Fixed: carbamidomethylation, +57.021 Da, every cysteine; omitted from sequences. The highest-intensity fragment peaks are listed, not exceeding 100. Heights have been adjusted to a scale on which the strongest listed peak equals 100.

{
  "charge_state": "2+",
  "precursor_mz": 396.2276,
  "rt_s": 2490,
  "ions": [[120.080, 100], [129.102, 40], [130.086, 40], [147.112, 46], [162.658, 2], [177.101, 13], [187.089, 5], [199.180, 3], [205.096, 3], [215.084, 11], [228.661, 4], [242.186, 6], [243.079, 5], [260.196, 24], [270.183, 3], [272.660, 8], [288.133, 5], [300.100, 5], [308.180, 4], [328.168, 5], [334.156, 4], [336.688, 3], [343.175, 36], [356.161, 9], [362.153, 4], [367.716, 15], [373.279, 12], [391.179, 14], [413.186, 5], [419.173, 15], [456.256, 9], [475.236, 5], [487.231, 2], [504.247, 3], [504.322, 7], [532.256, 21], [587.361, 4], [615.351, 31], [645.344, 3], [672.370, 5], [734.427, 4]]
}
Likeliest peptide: GFT[Dehydrated]MILK - 90%
Chemical formula: C38H62N8O8S; Calculated mass: 790.4411 Da; Precursor mass error: -0.6 ppm; Intensity explained: 74%; Backbone bonds with an ion: 6 of 6; Protein's organism: Caenorhabditis elegans; Observed mass: 790.441 Da
Interpreted peaks:
120.080	immonium F
129.102	y1-H2O
130.086	y1-NH3
147.112	y1
177.101	a2
187.089	b2-H2O
205.096	b2
215.084	T[Dehydrated]M internal
242.186	y2-H2O
260.196	y2
288.133	b3
328.168	T[Dehydrated]MI internal
362.153	FT[Dehydrated]M internal
367.716	y6++
373.279	y3
391.179	a4
419.173	b4
475.236	FT[Dehydrated]MI internal
504.322	y4
532.256	b5
587.361	y5
645.344	b6
734.427	y6

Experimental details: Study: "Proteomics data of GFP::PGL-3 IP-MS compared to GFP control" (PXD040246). The sample was sourced from Caenorhabditis elegans. Sample conditions: material: embryos; treatment: heat stress (26 °C); extract: GFP-Trap immunoprecipitation. Enzyme: trypsin. Data were collected with HCD fragmentation on Orbitrap Exploris 480.